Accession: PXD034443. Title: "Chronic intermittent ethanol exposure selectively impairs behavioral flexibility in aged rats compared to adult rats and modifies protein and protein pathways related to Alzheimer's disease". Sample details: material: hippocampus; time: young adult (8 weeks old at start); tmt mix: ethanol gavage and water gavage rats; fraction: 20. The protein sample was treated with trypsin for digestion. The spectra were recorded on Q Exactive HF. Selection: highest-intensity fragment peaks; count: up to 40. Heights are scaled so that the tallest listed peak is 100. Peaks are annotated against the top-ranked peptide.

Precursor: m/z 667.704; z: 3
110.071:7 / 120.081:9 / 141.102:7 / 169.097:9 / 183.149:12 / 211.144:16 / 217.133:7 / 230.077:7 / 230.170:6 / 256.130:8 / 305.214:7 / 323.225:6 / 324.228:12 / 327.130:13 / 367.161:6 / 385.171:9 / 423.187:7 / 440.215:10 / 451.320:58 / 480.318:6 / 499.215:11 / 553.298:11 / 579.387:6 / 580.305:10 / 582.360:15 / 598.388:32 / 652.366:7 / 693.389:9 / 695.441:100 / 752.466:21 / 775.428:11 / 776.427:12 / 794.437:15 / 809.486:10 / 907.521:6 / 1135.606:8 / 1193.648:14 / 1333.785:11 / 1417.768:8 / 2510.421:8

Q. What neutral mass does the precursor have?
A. That works out to 2000.090 Da: (m/z − 1.00728) × 3.

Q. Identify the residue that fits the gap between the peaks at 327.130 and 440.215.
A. Gap: 113.085 | Match: leucine or isoleucine (L/I) | Residue mass: 113.084

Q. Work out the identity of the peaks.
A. [(451.320, "y1"), (598.388, "y2"), (695.441, "y3"), (809.486, "y4"), (1193.648, "y8"), (230.077, "b2"), (327.130, "b3"), (440.215, "b4"), (553.298, "b5"), (652.366, "b6"), (423.187, "b4-NH3"), (141.102, "PA-CO internal"), (169.097, "PA internal"), (183.149, "PL-CO internal"), (211.144, "PL internal"), (256.130, "PAS internal"), (324.228, "PLL internal"), (385.171, "PASE internal"), (480.318, "PLLVG internal"), (499.215, "PASEN internal"), (579.387, "PLLVGV internal"), (120.081, "imm. F"), (305.214, "intact tag")]

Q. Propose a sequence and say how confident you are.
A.
* NDPLLVGVPASENPFK[TMTpro]	confident